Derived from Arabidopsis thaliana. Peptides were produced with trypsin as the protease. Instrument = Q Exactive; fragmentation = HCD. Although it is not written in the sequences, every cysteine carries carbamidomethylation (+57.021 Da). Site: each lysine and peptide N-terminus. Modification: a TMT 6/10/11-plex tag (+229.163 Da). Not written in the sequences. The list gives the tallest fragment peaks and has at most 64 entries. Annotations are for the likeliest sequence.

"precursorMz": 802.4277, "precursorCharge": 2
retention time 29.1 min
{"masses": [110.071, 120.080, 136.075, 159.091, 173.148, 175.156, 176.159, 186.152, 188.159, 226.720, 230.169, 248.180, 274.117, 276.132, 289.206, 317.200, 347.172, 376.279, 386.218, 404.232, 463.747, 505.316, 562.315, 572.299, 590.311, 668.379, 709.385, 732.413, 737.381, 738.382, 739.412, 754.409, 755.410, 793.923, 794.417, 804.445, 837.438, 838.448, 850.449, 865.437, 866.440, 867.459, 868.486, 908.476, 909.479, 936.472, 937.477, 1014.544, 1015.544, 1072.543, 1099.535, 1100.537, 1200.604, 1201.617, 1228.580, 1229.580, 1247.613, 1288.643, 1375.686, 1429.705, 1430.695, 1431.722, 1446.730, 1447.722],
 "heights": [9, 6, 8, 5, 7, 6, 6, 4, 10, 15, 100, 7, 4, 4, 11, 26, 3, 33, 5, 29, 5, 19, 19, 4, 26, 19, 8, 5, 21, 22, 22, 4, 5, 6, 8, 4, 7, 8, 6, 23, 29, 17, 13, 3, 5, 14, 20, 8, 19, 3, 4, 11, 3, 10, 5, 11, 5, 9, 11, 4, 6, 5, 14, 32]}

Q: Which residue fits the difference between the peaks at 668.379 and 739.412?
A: A residue mass of 71.037, that of alanine (A), matches the observed gap of 71.033.

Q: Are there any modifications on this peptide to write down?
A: No modifications to list.

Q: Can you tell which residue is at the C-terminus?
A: It is lysine (K).

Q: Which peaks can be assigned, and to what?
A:
y2 +EK	505.316
y3 +Y	668.379
y4 +A	739.412
y6 +FQ	1014.544
b1 +S	317.200
b2 +S	404.232
b3 +W	590.311
b4 +F	737.381
b5 +Q	865.437
b6 +A	936.472
b7 +Y	1099.535
b8 +E	1228.580
y5-17	850.449
b2-18	386.218
b3-18	572.299
a1	289.206
a3	562.315
a4	709.385
a5	837.438
a6	908.476
int SW	274.117
int FQ	276.132
int FQA	347.172
Imm-F	120.080
Imm-Y	136.075
Imm-W	159.091
intact tag	230.169

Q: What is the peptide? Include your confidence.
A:
  SSWFQAYEK, confident, 99%

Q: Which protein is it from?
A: Glutathione S-transferase U20 (GSTU20, Q8L7C9), residues 161 to 169 (not unique: other genes encoding it, 2).

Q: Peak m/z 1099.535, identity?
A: Assignment for m/z 1099.535: b7, i.e. the first 7 residues (SSWFQAY), charge 1+.

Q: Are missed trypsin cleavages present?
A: Zero.

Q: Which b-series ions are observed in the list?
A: b1, b2, b3, b4, b5, b6, b7 and b8.